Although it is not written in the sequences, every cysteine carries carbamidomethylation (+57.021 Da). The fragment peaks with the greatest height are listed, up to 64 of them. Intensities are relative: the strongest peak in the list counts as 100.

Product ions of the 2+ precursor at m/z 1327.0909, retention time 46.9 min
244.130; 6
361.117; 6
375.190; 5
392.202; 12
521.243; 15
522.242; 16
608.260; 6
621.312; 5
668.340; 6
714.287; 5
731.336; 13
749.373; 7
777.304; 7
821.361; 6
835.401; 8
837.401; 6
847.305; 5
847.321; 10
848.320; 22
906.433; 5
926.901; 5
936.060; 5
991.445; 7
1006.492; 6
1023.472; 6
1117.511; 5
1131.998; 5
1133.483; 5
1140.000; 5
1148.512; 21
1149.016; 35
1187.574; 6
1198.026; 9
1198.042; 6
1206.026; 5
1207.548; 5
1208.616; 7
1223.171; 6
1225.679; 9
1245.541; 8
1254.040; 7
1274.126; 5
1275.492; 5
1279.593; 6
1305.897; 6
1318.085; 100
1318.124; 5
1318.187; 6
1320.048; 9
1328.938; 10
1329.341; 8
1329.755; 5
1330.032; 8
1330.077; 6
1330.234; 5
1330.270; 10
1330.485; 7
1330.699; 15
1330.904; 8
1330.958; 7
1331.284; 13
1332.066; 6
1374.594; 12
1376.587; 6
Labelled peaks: y3 = 392.202; y4 = 521.243; y7 = 835.401; y9 = 1023.472; y13 = 1279.593; y21++ = 1148.512; y22++ = 1206.026; b7 = 847.321; b10 = 1245.541; b11 = 1374.594; b23++ = 1254.040; y2-NH3 = 244.130; y6-NH3 = 731.336; y21-NH3++ = 1140.000; b6-H2O = 714.287; parent-H2O++ = 1318.085; int(MND) = 361.117; y21++ 13C = 1149.016
Sequence: ELDEMNDRLEEAGGATSSQVEMNK
Estimated confidence: 45%
Next best: EIDEMNDRLEEAGGATSSQVEMNK - 45%
Mass alone cannot separate the I and L versions.
Precursor neutral mass: 2652.167 Da

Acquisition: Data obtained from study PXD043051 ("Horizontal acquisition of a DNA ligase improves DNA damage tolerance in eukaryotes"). This one is from Adineta vaga. Sample details: material: whole animal soluble protein extract. Proteins were proteolysed with trypsin. The mass spectrometer used for acquisition was timsTOF Pro.